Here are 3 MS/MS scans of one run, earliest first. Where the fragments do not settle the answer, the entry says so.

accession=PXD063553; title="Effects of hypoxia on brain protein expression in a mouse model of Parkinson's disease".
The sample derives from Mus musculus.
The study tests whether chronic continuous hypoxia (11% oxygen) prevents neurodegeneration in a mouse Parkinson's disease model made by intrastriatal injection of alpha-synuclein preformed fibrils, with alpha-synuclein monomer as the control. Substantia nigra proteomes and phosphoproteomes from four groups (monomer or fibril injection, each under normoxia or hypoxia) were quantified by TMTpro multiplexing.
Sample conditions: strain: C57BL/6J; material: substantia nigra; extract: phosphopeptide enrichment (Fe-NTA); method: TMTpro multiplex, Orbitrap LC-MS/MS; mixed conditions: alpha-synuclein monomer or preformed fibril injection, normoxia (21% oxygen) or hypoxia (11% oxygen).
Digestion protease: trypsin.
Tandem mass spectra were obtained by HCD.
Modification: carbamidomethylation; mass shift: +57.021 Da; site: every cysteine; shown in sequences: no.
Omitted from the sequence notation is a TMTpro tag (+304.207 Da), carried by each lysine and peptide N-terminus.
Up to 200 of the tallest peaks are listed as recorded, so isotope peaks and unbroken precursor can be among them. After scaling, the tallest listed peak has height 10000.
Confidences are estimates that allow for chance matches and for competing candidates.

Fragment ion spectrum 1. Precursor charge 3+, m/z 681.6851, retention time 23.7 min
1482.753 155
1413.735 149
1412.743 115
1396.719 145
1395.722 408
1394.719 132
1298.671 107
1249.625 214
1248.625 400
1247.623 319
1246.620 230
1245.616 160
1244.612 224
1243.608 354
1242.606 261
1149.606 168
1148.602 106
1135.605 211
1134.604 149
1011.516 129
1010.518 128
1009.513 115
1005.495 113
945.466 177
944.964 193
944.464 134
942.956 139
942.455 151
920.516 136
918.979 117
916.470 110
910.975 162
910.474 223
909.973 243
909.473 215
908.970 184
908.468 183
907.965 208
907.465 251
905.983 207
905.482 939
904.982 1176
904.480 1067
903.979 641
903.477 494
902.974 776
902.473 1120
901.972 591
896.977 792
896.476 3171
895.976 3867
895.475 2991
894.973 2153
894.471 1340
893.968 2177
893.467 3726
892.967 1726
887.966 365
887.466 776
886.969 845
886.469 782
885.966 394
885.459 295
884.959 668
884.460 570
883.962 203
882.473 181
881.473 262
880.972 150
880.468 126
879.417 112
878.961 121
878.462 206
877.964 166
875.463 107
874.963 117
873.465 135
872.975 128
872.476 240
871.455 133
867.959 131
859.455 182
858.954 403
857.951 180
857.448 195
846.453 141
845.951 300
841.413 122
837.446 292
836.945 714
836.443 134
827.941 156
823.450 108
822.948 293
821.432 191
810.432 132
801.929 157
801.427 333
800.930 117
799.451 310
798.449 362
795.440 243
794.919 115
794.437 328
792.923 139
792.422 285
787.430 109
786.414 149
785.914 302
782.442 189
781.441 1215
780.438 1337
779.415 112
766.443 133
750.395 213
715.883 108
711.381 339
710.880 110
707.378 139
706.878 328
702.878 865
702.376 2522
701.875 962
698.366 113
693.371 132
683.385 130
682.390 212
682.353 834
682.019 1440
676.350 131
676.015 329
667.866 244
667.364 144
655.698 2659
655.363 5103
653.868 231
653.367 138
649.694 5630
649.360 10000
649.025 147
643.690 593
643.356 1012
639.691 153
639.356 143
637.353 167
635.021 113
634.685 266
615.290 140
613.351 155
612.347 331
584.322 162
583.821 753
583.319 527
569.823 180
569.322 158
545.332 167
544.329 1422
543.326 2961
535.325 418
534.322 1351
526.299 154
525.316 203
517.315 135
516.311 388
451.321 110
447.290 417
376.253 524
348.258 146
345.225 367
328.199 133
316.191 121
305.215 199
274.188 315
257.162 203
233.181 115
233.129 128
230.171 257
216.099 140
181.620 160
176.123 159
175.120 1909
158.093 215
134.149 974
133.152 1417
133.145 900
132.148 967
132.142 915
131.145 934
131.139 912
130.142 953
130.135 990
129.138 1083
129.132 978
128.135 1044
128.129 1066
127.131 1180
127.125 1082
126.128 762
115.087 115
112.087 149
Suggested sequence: AASPYSQRPAS(+79.97)PTAVR
Estimated probability: 99%
Calculated monoisotopic mass: 2042.0271 Da; Precursor error: +3.1 ppm; Residues the ladder does not order: P4-Y5, Q7-R8, P9-A10, P12-T13
Assigned peaks: 112.09 = imm. R-NH3, 126.13 = reporter ion, 127.13 = reporter ion, 127.13 = reporter ion, 128.13 = reporter ion, 128.14 = reporter ion, 129.13 = reporter ion, 129.14 = reporter ion, 130.14 = reporter ion, 130.14 = reporter ion, 131.14 = reporter ion, 131.15 = reporter ion, 132.14 = reporter ion, 132.15 = reporter ion, 133.15 = reporter ion, 133.15 = reporter ion, 134.15 = reporter ion, 158.09 = y1-NH3, 175.12 = y1, 176.12 = y1 iso1, 257.16 = y2-NH3, 274.19 = y2, 305.22 = cleaved tag, 328.20 = y3-NH3, 345.23 = y3, 348.26 = a1, 376.25 = b1, 447.29 = b2, 516.31 = b3-H2O, 517.32 = b3-H2O iso1, 525.32 = y5-H2O, 526.30 = y5-NH3, 534.32 = b3, 535.33 = b3 iso1, 543.33 = y5, 544.33 = y5 iso1, 545.33 = y5 iso2, 583.32 = b8^2, 583.82 = b8^2 iso1, 584.32 = b8^2 iso2, 612.35 = y6-H3PO4, 613.35 = y6-H3PO4 iso1, 649.03 = p-H3PO4^3, 667.36 = b10^2, 676.02 = p-NH3^3, 676.35 = p-NH3^3 iso1, 683.39 = y7-H3PO4, 701.88 = b11-H3PO4^2, 750.40 = b12-H3PO4^2, 766.44 = a5, 780.44 = y8-H3PO4, 781.44 = y8-H3PO4 iso1, 782.44 = y8-H3PO4 iso2, 794.44 = b5, 795.44 = b5 iso1, 800.93 = b13-H3PO4^2, 836.44 = b14-H3PO4^2, 881.47 = b6, 882.47 = b6 iso1, 1148.60 = b8-NH3

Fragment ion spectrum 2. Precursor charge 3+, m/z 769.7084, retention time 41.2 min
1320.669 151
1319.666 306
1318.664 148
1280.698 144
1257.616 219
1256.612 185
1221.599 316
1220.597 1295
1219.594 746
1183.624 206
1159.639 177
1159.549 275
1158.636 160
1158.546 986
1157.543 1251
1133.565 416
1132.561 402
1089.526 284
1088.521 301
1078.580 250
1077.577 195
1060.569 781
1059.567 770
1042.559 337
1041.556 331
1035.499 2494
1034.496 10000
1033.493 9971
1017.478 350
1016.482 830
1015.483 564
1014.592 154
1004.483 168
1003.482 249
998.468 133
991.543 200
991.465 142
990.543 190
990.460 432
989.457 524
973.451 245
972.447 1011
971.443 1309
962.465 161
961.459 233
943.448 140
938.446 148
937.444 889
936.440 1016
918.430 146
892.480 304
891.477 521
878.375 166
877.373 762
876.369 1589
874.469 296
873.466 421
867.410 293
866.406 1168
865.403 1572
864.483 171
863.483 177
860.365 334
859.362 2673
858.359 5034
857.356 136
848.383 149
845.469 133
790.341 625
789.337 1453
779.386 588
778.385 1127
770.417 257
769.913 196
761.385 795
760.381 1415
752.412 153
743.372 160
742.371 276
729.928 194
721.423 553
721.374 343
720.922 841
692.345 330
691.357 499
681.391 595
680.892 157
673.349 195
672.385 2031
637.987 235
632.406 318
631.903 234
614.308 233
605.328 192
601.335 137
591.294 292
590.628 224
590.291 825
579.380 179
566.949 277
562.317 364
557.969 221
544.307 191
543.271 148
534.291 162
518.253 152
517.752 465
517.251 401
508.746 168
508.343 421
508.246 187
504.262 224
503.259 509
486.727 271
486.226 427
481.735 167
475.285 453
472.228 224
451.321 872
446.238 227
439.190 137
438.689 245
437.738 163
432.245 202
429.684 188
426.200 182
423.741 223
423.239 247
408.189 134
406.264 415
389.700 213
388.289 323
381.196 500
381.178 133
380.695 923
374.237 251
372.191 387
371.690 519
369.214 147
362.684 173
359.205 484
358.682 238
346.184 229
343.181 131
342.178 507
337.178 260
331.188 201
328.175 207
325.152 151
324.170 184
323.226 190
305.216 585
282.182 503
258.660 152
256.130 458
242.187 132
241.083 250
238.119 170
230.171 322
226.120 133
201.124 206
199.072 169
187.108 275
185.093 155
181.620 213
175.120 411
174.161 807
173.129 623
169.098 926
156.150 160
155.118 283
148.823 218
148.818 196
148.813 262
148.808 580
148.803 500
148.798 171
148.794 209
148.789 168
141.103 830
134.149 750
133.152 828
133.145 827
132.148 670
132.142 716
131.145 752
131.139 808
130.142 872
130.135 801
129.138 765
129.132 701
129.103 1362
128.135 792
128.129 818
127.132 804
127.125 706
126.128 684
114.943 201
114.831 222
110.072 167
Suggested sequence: TS(+79.97)SESIVSVPASSTSGSPSR
Estimated probability: 80%
Not ruled out: TSS(+79.97)ESIVSVPASSTSGSPSR (confidence 20%)
The site of the modification is ambiguous.
Assigned peaks, taking the likeliest candidate: 126.13 = reporter ion, 127.13 = reporter ion, 127.13 = reporter ion, 128.13 = reporter ion, 128.14 = reporter ion, 129.13 = reporter ion, 129.14 = reporter ion, 130.14 = reporter ion, 130.14 = reporter ion, 131.14 = reporter ion, 131.15 = reporter ion, 132.14 = reporter ion, 132.15 = reporter ion, 133.15 = reporter ion, 133.15 = reporter ion, 134.15 = reporter ion, 141.10 = int. PA-CO, 169.10 = int. PA, 173.13 = int. SI-CO, 175.12 = y1, 185.09 = int. SP, 187.11 = int. VS, 201.12 = int. SI, 238.12 = int. PAS-H2O, 256.13 = int. PAS, 305.22 = cleaved tag, 342.18 = y3-NH3, 343.18 = y3-NH3 iso1, 359.21 = y3, 381.18 = y8-NH3^2, 406.26 = b1, 446.24 = y4, 475.29 = b2-H3PO4, 503.26 = y5, 504.26 = y5 iso1, 508.25 = y11-H2O^2, 508.75 = y11-H2O^2 iso1, 517.25 = y11^2, 517.75 = y11^2 iso1, 518.25 = y11^2 iso2, 562.32 = b3-H3PO4, 590.29 = y6, 591.29 = y6 iso1, 691.36 = b4-H3PO4, 778.39 = b5-H3PO4, 779.39 = b5-H3PO4 iso1, 789.34 = b4, 790.34 = b4 iso1, 848.38 = y9-NH3, 858.36 = b5-H2O, 859.36 = b5-H2O iso1, 860.37 = b5-H2O iso2, 865.40 = y9, 866.41 = y9 iso1, 867.41 = y9 iso2, 876.37 = b5, 877.37 = b5 iso1, 878.38 = b5 iso2, 891.48 = b6-H3PO4, 892.48 = b6-H3PO4 iso1, 918.43 = y10-H2O, 936.44 = y10, 937.44 = y10 iso1, 938.45 = y10 iso2, 961.46 = a6, 962.47 = a6 iso1, 971.44 = b6-H2O, 972.45 = b6-H2O iso1, 973.45 = b6-H2O iso2, 989.46 = b6, 990.46 = b6 iso1, 990.54 = b7-H3PO4, 991.47 = b6 iso2, 991.54 = b7-H3PO4 iso1, 1015.48 = y11-H2O, 1033.49 = y11, 1034.50 = y11 iso1, 1035.50 = y11 iso2, 1077.58 = b8-H3PO4, 1078.58 = b8-H3PO4 iso1, 1088.52 = b7, 1089.53 = b7 iso1, 1132.56 = y12, 1133.57 = y12 iso1, 1157.54 = b8-H2O, 1158.55 = b8-H2O iso1, 1159.55 = b8-H2O iso2, 1219.59 = y13, 1256.61 = b9-H2O, 1257.62 = b9-H2O iso1, 1318.66 = y14

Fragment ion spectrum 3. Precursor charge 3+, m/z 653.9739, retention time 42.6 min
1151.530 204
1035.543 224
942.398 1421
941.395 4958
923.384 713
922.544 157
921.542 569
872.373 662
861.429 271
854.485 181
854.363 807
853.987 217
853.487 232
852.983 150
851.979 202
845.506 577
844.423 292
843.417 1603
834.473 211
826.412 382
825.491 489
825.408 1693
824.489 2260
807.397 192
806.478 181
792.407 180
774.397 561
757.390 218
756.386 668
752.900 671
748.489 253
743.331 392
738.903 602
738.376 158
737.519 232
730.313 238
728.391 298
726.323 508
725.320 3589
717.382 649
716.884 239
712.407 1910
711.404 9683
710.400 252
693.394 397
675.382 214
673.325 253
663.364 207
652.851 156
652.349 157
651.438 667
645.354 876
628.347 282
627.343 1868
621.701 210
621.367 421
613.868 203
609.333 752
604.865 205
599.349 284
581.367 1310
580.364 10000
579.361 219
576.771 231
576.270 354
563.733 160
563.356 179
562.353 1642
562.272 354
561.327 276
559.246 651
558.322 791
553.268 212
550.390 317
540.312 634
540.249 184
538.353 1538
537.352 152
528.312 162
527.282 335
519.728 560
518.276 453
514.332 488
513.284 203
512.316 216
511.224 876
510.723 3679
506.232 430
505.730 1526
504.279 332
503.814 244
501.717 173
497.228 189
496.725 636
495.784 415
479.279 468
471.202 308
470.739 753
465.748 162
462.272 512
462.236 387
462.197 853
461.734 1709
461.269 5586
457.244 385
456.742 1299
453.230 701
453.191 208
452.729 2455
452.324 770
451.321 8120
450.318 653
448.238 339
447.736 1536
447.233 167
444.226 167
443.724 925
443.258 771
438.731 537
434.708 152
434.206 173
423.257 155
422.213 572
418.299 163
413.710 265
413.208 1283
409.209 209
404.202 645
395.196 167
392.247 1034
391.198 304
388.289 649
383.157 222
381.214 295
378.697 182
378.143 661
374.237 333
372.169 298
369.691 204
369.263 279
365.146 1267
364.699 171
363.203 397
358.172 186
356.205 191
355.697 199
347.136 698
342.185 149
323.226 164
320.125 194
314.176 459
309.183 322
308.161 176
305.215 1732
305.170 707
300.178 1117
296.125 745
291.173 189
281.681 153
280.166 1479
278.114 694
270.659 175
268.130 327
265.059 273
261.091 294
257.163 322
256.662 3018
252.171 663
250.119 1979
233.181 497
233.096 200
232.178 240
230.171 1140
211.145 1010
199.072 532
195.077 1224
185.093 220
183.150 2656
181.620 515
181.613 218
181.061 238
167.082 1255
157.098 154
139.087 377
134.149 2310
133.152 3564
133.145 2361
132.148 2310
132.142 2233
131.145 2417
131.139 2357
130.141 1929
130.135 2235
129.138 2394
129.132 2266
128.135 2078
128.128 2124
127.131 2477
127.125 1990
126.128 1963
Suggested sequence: SS(+79.97)PSES(+79.97)PLMEK
Estimated probability: 95%
Calculated monoisotopic mass: 1958.8959 Da; Precursor error: +2.0 ppm; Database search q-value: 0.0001; Residues the ladder does not order: P3-S4
Assigned peaks: 126.13 = reporter ion, 127.13 = reporter ion, 127.13 = reporter ion, 128.13 = reporter ion, 128.14 = reporter ion, 129.13 = reporter ion, 129.14 = reporter ion, 130.14 = reporter ion, 130.14 = reporter ion, 131.14 = reporter ion, 131.15 = reporter ion, 132.14 = reporter ion, 132.15 = reporter ion, 133.15 = reporter ion, 133.15 = reporter ion, 134.15 = reporter ion, 157.10 = int. PS-CO, 167.08 = int. PS-H2O, 183.15 = int. PL-CO, 185.09 = int. PS, 211.15 = int. PL, 233.10 = int. ME-CO, 261.09 = int. ME, 265.06 = int. S(+79.97)P, 281.68 = y2-H2O^2, 305.22 = cleaved tag, 342.19 = int. PLM, 356.21 = y3^2, 378.14 = int. S(+79.97)PL, 392.25 = b1, 451.32 = y1, 452.32 = y1 iso1, 461.27 = y5^2, 495.78 = y6-H3PO4^2, 558.32 = b3-H3PO4, 559.25 = b2, 562.35 = y2-H2O, 563.36 = y2-H2O iso1, 580.36 = y2, 581.37 = y2 iso1, 645.35 = b4-H3PO4, 652.35 = y9-H3PO4^2, 652.85 = y9-H3PO4^2 iso1, 693.39 = y3-H2O, 711.40 = y3, 712.41 = y3 iso1, 725.32 = b4-H2O, 726.32 = b4-H2O iso1, 743.33 = b4, 774.40 = b5-H3PO4, 806.48 = y4-H2O, 824.49 = y4, 825.49 = y4 iso1, 854.36 = b5-H2O, 872.37 = b5, 921.54 = y5, 922.54 = y5 iso1, 941.40 = b6-H3PO4, 942.40 = b6-H3PO4 iso1, 1151.53 = b8-H3PO4